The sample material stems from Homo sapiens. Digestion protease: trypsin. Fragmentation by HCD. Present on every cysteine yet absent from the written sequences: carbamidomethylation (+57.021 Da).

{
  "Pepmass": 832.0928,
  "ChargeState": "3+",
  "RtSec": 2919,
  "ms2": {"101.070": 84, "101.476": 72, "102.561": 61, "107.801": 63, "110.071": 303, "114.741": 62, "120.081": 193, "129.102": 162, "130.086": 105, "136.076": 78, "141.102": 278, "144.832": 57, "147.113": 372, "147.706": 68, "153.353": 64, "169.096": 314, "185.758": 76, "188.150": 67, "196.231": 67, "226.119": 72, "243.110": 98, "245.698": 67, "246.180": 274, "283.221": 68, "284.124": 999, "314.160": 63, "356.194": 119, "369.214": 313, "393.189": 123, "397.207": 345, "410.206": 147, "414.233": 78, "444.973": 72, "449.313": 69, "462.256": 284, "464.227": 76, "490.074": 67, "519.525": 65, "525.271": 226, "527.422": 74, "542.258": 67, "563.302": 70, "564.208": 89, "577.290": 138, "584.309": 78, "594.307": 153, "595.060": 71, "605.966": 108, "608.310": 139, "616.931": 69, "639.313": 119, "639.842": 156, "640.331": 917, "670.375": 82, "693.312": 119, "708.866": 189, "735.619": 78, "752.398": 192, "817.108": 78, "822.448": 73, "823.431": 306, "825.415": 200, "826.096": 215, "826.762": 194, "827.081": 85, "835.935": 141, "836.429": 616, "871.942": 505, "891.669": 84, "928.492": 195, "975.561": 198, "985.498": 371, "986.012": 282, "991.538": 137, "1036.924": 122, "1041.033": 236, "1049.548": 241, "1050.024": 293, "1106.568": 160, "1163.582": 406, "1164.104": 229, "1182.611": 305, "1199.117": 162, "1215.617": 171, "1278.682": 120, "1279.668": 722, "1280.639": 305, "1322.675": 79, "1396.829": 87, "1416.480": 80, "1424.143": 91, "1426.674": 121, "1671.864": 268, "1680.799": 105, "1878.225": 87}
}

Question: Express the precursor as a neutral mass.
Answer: With 1.00728 as the proton mass, (m/z − 1.00728) × 3 = 2493.257 Da.

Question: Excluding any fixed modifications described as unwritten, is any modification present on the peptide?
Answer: Yes. Present: deamidation on N19.

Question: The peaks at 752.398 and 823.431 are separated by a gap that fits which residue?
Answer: They sit 71.033 apart, and that matches alanine (A) (residue mass 71.037).

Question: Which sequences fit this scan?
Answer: PADLQNLAPGTHPPFITFN[+0.9840]SEVK (confidence 0.99)

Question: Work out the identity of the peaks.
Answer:
* 284.124 = b3
* 640.331 = y11 2+
* 1279.668 = y11
* 836.429 = y15 2+
* 871.942 = y16 2+
* 1163.582 = y21 2+
* 147.113 = y1
* 985.498 = y18 2+
* 397.207 = b4
* 169.096 = b2
* 369.214 = a4
* 823.431 = b8
* 1182.611 = y10
* 110.071 = H immonium
* 462.256 = y4
* 141.102 = a2
* 246.180 = y2
* 1671.864 = y15
* 1049.548 = y19 2+
* 1041.033 = y19-NH3 2+
* 525.271 = b5
* 826.096 = precursor-H2O 3+
* 825.415 = y7
* 928.492 = y17 2+
* 120.081 = F immonium
* 752.398 = b7
* 708.866 = y12 2+
* 1215.617 = b12
* 129.102 = y1-H2O
* 1199.117 = y22 2+
* 608.310 = b12 2+
* 577.290 = y5
* 393.189 = internal PGTH
* 356.194 = internal LQN
* 639.313 = b6
* 130.086 = y1-NH3
* 243.110 = internal QN
* 101.070 = Q immonium
* 226.119 = internal APG

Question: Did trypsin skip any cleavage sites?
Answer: Missed cleavages: none.

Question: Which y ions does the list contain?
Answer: y1, y2, y4, y5, y7, y10, y11, y12, y15, y16, y17, y18, y19, y21 and y22.